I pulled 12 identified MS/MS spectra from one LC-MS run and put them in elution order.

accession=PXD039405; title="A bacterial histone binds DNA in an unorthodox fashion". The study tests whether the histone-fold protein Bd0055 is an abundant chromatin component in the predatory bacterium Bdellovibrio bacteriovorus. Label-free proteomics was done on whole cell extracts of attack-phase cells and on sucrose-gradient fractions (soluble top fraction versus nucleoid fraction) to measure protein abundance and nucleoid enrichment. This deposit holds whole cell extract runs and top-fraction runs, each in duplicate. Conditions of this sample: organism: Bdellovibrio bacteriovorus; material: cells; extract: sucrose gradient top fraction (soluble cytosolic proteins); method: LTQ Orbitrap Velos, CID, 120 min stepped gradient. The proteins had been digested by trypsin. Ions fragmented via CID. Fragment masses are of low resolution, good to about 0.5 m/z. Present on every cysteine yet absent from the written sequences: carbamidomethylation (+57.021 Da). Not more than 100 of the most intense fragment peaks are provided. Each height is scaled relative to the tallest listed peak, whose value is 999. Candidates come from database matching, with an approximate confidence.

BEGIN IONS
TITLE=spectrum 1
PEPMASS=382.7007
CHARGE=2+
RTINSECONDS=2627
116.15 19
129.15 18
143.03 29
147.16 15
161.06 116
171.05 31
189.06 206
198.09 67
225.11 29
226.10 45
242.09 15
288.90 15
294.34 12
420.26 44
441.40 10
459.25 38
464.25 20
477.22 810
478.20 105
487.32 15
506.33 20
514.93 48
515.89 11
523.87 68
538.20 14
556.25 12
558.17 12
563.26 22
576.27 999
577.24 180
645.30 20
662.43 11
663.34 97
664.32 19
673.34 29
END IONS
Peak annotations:
mz,ion
420.26,y3
477.22,y4
576.27,y5
663.34,y6
189.06,b2
459.25,y4-H2O
645.30,y6-H2O
171.05,b2-H2O
161.06,a2
478.20,y4 13C
577.24,y5 13C
664.32,y6 13C
Potential peptides:
#1 TSVGSWK (prob. 0.99)
Share of listed intensity explained: 83%

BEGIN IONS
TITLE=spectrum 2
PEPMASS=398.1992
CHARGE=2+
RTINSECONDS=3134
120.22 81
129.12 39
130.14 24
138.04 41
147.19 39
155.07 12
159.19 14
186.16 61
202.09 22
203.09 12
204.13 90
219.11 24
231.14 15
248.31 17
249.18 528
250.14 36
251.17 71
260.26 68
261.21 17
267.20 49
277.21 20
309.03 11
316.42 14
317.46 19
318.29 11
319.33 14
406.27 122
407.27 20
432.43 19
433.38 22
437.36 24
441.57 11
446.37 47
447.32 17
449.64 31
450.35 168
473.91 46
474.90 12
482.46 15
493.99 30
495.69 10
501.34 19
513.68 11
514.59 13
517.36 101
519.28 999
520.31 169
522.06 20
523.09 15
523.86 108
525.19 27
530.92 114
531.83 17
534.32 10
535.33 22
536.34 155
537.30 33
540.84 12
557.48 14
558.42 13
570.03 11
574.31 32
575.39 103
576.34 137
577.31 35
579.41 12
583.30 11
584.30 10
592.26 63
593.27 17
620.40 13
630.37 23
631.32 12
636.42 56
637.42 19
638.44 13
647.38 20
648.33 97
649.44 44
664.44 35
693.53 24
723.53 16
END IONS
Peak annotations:
mz,ion
147.19,y1
204.13,y2
406.27,y4
519.28,y5
648.33,y6
592.26,b5
129.12,y1-H2O
186.16,y2-H2O
630.37,y6-H2O
574.31,b5-H2O
249.18,a2
407.27,y4 13C
520.31,y5 13C
593.27,b5 13C
Potential peptides:
#1 FEISDGK (prob. 0.99)
Share of listed intensity explained: 50%

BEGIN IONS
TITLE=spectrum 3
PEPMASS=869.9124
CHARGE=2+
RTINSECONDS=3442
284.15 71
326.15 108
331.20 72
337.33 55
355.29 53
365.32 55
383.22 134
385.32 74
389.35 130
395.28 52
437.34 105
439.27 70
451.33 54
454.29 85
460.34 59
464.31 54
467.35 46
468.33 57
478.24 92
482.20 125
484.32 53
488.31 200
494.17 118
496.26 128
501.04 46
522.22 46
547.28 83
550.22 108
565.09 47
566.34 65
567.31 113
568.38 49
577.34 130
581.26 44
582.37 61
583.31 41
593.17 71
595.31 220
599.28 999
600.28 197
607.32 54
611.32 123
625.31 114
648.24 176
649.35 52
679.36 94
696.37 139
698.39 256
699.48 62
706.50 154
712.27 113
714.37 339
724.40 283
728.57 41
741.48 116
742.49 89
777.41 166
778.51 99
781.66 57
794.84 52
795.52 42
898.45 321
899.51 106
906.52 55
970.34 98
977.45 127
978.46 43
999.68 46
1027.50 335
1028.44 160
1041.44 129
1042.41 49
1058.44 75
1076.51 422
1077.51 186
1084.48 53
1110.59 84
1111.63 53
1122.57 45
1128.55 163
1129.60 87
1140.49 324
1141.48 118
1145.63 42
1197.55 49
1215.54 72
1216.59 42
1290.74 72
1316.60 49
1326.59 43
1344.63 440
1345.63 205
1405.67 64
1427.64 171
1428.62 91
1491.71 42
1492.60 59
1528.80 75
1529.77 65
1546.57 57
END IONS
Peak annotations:
mz,ion
395.28,y3
611.32,y5
712.27,y6
970.34,y8
1041.44,y9
1140.49,y10
484.32,b4
599.28,b5
698.39,b6
898.45,b8
1027.50,b9
1128.55,b10
1215.54,b11
1344.63,b12
1491.71,b13
593.17,y5-H2O
1122.57,y10-H2O
467.35,b4-NH3
581.26,b5-H2O
582.37,b5-NH3
1110.59,b10-H2O
1197.55,b11-H2O
1326.59,b12-H2O
1316.60,a12
600.28,b5 13C
699.48,b6 13C
899.51,b8 13C
1028.44,b9 13C
1042.41,y9 13C
1129.60,b10 13C
1141.48,y10 13C
1216.59,b11 13C
1345.63,b12 13C
Potential peptides:
#1 IRDVDVAEETSEM(+15.99)TK (prob. 0.99)
Share of listed intensity explained: 43%

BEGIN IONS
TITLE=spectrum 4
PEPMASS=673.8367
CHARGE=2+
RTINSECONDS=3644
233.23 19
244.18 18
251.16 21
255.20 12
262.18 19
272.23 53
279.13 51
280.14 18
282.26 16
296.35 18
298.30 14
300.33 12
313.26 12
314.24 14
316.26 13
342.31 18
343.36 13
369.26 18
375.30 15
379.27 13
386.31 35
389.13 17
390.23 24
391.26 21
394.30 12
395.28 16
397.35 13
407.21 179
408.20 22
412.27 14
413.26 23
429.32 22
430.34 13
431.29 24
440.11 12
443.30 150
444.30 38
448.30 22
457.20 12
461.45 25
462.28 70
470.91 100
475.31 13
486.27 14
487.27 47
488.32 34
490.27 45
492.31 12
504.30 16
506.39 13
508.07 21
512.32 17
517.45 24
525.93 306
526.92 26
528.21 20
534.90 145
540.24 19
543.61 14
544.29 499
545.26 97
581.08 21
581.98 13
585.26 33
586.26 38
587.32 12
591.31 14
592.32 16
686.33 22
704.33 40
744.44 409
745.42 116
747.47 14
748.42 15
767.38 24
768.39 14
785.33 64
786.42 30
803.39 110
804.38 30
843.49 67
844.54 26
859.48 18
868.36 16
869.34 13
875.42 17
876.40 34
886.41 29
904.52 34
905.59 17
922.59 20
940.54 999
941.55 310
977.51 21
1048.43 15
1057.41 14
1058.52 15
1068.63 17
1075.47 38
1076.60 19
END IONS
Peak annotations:
mz,ion
272.23,y2
386.31,y3
443.30,y4
544.29,y5
744.44,y7
843.49,y8
940.54,y9
470.91,y9 2+
534.90,y10 2+
279.13,b2
407.21,b3
704.33,b6
803.39,b7
904.52,b8
1075.47,b10
922.59,y9-H2O
525.93,y10-H2O 2+
390.23,b3-NH3
487.27,b4-NH3
585.26,b5-H2O
586.26,b5-NH3
686.33,b6-H2O
785.33,b7-H2O
886.41,b8-H2O
251.16,a2
408.20,b3 13C
444.30,y4 13C
545.26,y5 13C
587.32,b5-NH3 13C
745.42,y7 13C
804.38,b7 13C
844.54,y8 13C
905.59,b8 13C
941.55,y9 13C
1076.60,b10 13C
Potential peptides:
#1 YDQPVTVTGNPR (prob. 0.99)
Share of listed intensity explained: 78%

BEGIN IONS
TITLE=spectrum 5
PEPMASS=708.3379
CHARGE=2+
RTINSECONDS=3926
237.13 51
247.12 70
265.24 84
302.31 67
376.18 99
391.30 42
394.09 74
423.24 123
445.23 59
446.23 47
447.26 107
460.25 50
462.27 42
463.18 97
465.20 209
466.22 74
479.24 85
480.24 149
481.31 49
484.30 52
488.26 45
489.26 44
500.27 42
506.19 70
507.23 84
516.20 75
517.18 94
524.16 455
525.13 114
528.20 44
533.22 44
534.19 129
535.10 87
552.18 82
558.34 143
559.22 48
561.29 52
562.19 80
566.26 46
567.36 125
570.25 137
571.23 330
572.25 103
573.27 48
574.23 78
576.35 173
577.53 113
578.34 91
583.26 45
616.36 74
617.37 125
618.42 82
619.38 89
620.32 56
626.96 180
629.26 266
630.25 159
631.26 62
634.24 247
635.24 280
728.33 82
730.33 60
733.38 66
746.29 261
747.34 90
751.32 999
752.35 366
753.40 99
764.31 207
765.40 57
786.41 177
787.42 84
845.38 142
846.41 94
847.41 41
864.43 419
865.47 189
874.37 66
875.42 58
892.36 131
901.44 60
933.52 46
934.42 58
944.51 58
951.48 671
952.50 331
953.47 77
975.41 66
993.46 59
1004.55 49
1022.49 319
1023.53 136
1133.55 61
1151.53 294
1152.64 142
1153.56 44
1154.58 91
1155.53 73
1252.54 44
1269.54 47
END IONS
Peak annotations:
mz,ion
423.24,y3
524.16,y4
751.32,y6
864.43,y7
951.48,y8
1022.49,y9
1151.53,y10
576.35,y10 2+
626.96,y11 2+
265.24,b2
394.09,b3
465.20,b4
552.18,b5
764.31,b7
892.36,b8
993.46,b9
1269.54,b11
506.19,y4-H2O
507.23,y4-NH3
634.24,y5-H2O
635.24,y5-NH3
733.38,y6-H2O
933.52,y8-H2O
934.42,y8-NH3
1004.55,y9-H2O
1133.55,y10-H2O
247.12,b2-H2O
447.26,b4-H2O
534.19,b5-H2O
746.29,b7-H2O
874.37,b8-H2O
975.41,b9-H2O
237.13,a2
376.18,b3-H2O or y6 2+
466.22,b4 13C
525.13,y4 13C
747.34,b7-H2O 13C
752.35,y6 13C
765.40,b7 13C
865.47,y7 13C
952.50,y8 13C
1023.53,y9 13C
1152.64,y10 13C
Potential peptides:
#1 YTEASLVQTM(+15.99)EK (prob. 0.99)
Share of listed intensity explained: 62%

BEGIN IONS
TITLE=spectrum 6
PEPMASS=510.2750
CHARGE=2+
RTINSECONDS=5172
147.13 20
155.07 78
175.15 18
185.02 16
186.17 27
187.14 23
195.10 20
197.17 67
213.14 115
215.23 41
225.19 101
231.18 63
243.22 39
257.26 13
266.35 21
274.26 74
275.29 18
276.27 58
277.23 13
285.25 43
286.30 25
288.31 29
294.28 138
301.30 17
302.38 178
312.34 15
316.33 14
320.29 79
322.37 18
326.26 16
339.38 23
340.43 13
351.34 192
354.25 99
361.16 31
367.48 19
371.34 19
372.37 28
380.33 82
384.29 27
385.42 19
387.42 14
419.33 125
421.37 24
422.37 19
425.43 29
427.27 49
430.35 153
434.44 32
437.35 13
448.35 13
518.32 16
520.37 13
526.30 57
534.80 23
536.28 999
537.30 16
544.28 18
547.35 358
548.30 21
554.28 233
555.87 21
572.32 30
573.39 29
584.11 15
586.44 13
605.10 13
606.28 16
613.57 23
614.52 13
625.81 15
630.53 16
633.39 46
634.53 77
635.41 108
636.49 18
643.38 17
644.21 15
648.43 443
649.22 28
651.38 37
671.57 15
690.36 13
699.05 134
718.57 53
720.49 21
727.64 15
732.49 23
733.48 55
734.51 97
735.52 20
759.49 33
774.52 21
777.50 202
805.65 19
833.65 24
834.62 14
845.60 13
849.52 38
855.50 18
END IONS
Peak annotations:
mz,ion
147.13,y1
294.28,y2
351.34,y3
547.35,y5
274.26,y5 2+
648.43,y6
777.50,y7
243.22,b2
372.37,b3
572.32,b5
276.27,y2-H2O
430.35,y4-H2O
759.49,y7-H2O
380.33,y7-H2O 2+
225.19,b2-H2O
354.25,b3-H2O
554.28,b5-H2O
651.38,b6-H2O
215.23,a2
548.30,y5 13C
Potential peptides:
#1 ELETVPGFK (prob. 0.99)
Share of listed intensity explained: 40%

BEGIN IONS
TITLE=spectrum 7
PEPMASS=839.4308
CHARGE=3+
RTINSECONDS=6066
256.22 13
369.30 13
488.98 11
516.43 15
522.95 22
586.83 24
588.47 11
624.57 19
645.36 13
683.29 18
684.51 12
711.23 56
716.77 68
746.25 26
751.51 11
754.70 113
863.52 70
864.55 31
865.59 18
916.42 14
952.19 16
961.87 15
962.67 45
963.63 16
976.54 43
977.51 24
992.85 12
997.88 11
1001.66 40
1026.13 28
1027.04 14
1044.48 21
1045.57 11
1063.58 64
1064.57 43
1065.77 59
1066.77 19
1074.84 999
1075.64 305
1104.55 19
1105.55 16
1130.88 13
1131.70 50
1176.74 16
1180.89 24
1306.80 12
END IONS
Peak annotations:
mz,ion
976.54,y9
1026.13,y19 2+
1074.84,y20 2+
716.77,y20 3+
754.70,y21 3+
1180.89,y22 2+
977.51,y9 13C
Potential peptides:
#1 GVVIPGAGHWVHSDQPQAFSEAVK (prob. 0.99)
Share of listed intensity explained: 52%

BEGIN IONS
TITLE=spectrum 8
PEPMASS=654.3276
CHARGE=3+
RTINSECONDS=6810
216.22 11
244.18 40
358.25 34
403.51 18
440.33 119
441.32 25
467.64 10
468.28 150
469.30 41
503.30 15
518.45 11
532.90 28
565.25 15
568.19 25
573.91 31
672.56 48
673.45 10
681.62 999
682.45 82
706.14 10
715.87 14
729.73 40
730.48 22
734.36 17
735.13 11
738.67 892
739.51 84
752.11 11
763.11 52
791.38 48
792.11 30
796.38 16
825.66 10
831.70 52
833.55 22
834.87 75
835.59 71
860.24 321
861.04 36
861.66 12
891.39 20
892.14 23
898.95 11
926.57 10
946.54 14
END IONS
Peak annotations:
mz,ion
532.90,y9 2+
681.62,y12 2+
738.67,y13 2+
831.70,y14 2+
860.24,y15 2+
891.39,y8-NH3
468.28,b4-H2O
440.33,b8-H2O 2+
469.30,b4-H2O 13C
Potential peptides:
#1 ELGWNPTVRFEEEGLGK (prob. 0.90)
Share of listed intensity explained: 72%

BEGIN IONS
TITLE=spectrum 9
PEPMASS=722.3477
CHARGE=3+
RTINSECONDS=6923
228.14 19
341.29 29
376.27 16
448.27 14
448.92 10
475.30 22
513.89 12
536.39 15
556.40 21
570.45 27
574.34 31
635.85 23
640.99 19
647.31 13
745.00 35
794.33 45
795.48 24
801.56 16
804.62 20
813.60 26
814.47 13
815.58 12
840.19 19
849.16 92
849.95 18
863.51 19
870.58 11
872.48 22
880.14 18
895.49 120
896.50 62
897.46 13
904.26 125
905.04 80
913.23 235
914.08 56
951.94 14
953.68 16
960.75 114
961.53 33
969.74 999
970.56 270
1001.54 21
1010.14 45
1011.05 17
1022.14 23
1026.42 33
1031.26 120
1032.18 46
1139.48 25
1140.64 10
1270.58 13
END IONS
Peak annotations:
mz,ion
794.33,y6
895.49,y7
1026.42,y8
745.00,y12 2+
813.60,y13 2+
849.16,y14 2+
913.23,y15 2+
969.74,y16 2+
341.29,b3
1139.48,b10
570.45,b10 2+
1270.58,b11
635.85,b11 2+
1010.14,b17 2+
904.26,y15-NH3 2+ or y15-H2O 2+
960.75,y16-H2O 2+ or y16-NH3 2+
795.48,y6 13C
896.50,y7 13C
1140.64,b10 13C
Potential peptides:
#1 NLLQAHPSDYMTEEEFLK (prob. 0.99)
Share of listed intensity explained: 66%

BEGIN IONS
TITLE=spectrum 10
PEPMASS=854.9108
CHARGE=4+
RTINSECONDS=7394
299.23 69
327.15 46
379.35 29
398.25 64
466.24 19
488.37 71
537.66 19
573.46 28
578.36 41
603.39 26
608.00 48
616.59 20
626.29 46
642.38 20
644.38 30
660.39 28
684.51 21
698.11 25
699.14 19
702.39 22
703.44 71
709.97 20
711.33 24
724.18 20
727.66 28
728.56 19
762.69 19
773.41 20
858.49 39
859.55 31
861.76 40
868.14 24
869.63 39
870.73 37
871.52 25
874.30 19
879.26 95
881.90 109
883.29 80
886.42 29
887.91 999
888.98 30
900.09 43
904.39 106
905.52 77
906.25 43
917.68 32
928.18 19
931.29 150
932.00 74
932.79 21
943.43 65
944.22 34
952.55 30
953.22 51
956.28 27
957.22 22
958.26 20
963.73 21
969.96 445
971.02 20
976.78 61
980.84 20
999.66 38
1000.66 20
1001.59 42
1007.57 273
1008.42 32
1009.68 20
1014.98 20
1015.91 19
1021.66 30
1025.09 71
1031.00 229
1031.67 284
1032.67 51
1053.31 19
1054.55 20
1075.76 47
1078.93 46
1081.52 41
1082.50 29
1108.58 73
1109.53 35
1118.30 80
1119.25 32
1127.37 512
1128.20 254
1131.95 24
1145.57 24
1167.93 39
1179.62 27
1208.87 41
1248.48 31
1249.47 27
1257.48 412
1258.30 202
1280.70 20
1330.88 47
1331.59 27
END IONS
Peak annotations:
mz,ion
488.37,y4
603.39,y5
660.39,y6
858.49,y8
1021.66,y9
1108.58,y10
1179.62,y11
999.66,y19 2+
1127.37,y22 2+
1257.48,y24 2+
931.29,y26 3+
969.96,y27 3+
1007.57,y28 3+
1031.00,y29 3+
327.15,b2
398.25,b3
626.29,b5
904.39,b7
886.42,b7-H2O
299.23,a2
905.52,b7 13C
1109.53,y10 13C
Potential peptides:
#1 YYALDMFPYPSASGLHVGHMASYTPGDIISR (prob. 0.99)
Share of listed intensity explained: 40%

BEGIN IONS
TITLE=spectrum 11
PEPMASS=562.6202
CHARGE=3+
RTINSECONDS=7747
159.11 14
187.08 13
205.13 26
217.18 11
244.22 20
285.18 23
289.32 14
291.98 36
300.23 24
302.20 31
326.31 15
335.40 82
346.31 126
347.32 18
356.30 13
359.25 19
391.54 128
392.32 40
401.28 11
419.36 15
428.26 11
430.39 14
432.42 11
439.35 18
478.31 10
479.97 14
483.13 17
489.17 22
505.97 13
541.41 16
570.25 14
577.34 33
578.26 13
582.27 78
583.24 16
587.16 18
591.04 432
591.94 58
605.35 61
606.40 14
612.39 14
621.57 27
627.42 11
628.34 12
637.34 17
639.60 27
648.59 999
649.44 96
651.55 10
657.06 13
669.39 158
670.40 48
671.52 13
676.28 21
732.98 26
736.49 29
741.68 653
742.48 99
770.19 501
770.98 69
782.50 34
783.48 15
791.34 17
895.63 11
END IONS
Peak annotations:
mz,ion
346.31,y4
669.39,y7
335.40,y7 2+
782.50,y8
391.54,y8 2+
591.04,y12 2+
648.59,y13 2+
741.68,y14 2+
770.19,y15 2+
205.13,b2
605.35,b5
676.28,b6
621.57,b11 2+
577.34,a5
606.40,b5 13C
670.40,y7 13C
783.48,y8 13C
Potential peptides:
#1 FGWDVADLLSHVGGGR (prob. 0.99)
Share of listed intensity explained: 75%

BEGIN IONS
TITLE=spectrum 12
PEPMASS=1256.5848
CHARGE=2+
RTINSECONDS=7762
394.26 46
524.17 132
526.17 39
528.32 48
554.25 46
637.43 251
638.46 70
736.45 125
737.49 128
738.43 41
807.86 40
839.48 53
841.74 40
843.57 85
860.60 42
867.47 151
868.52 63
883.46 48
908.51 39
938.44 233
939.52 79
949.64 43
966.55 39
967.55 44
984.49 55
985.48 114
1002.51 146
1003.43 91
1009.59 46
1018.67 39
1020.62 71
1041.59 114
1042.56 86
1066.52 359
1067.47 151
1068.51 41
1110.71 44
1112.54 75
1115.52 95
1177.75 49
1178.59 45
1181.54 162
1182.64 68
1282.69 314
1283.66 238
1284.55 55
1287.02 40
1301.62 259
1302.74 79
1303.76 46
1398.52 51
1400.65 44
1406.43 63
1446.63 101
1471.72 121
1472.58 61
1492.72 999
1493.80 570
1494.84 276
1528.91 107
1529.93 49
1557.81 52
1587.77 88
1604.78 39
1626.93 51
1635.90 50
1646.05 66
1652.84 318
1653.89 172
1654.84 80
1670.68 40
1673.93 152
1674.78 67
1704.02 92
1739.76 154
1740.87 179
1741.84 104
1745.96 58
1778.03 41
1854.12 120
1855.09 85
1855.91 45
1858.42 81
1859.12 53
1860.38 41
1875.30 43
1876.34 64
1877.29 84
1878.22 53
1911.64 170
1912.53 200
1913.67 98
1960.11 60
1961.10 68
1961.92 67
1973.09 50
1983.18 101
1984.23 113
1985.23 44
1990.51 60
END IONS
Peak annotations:
mz,ion
524.17,y4
637.43,y5
736.45,y6
867.47,y7
938.44,y8
1009.59,y9
1066.52,y10
1181.54,y11
1282.69,y12
1492.72,y14
1652.84,y15
1739.76,y16
860.60,b10
1020.62,b11
1446.63,b15
1635.90,y15-NH3
843.57,b10-NH3
1002.51,b11-H2O
1557.81,b17-NH3
638.46,y5 13C
868.52,y7 13C
939.52,y8 13C
1067.47,y10 13C
1182.64,y11 13C
1283.66,y12 13C
1493.80,y14 13C
1653.89,y15 13C
1740.87,y16 13C
Potential peptides:
#1 ATGSITAGNSCPITDGAAMVLMMSR (prob. 0.99)
Share of listed intensity explained: 50%